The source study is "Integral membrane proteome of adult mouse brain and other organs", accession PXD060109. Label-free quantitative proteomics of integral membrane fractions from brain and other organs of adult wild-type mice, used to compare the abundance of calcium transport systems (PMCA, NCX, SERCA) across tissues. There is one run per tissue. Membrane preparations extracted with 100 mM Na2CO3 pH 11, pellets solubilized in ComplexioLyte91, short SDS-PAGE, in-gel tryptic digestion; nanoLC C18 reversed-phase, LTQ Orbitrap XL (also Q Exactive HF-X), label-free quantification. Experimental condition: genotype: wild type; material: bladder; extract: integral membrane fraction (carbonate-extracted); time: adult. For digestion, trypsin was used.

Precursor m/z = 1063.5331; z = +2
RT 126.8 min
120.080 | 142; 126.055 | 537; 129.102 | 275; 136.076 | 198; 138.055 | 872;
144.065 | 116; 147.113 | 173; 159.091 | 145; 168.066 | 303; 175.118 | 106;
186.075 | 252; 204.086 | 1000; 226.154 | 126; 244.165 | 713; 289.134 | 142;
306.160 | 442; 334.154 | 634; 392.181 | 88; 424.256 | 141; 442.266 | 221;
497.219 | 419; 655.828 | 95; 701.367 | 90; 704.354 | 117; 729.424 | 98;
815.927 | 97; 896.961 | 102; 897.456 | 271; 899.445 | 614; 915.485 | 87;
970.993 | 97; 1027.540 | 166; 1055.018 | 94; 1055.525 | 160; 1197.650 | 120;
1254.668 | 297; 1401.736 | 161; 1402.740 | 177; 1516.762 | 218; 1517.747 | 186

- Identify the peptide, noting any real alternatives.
  1. WFYIDFGGLKPSGSEPTPK (prob. 99%)

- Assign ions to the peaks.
  244.17 y2+ | 334.15 b2+ | 899.45 y9+ | 306.16 a2+ | 497.22 b3+ | 1254.67 y13+ | 129.10 y1-H2O+ | 442.27 y4+ | 1516.76 y15+ | 136.08 imm(Y) | 1402.74 y14+ iso1 | 147.11 y1+ | 1027.54 y10+ | 1401.74 y14+ | 1055.53 parent-NH3++ iso1 | 159.09 imm(W) | 120.08 imm(F) | 424.26 y4-H2O+ | 226.15 y2-H2O+ | 1197.65 y12+ | 896.96 y17++ | 1055.02 parent-NH3++ | 701.37 y14++ | 392.18 int. YID

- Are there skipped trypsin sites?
  Zero missed sites.

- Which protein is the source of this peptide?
  Electrogenic aspartate/glutamate antiporter SLC25A12, mitochondrial (Slc25a12, Q8BH59), residues 604 to 622.

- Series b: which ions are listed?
  b2 and b3.

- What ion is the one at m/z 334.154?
  What appears at m/z 334.154 is b2+, namely the first 2 residues (WF), charge 1+.